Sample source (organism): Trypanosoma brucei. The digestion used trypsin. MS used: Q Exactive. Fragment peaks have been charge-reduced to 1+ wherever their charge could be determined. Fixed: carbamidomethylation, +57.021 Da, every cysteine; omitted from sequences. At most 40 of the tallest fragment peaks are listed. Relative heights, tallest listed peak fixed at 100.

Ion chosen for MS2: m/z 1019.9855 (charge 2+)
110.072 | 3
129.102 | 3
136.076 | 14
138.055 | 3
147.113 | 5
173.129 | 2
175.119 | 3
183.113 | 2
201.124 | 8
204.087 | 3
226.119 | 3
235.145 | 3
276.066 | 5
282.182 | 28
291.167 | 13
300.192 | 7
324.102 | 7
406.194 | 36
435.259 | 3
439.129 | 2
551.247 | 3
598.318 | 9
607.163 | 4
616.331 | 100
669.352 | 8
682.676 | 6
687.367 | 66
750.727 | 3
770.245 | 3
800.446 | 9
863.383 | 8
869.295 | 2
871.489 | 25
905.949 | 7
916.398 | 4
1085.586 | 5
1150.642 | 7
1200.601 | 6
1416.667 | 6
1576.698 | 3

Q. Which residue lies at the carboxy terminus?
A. Lysine, written K.

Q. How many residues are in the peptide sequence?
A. It contains 19 residues.

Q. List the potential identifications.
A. LSVYCDTDDVAIAPIN(deam)GSK
Confidence: 98%
Other candidates: none

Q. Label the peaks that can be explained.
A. 129.10 = y1-H2O, 136.08 = immonium Y, 147.11 = y1, 173.13 = a2, 183.11 = b2-H2O, 201.12 = b2, 276.07 = int CD, 282.18 = b3-H2O, 291.17 = y3, 300.19 = b3, 324.10 = int YC, 406.19 = y4, 439.13 = int YCD, 598.32 = y6-H2O, 616.33 = y6, 669.35 = y7-H2O, 687.37 = y7, 800.45 = y8, 871.49 = y9, 1085.59 = y11, 1200.60 = y12

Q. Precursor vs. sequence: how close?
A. The calculated value is m/z 1019.9855, and the resulting error is 0.0 ppm.

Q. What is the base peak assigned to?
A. Peak at m/z 616.331, assigned y6: the last 6 residues (PINGSK), charge 1+.

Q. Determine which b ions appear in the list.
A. b2 and b3.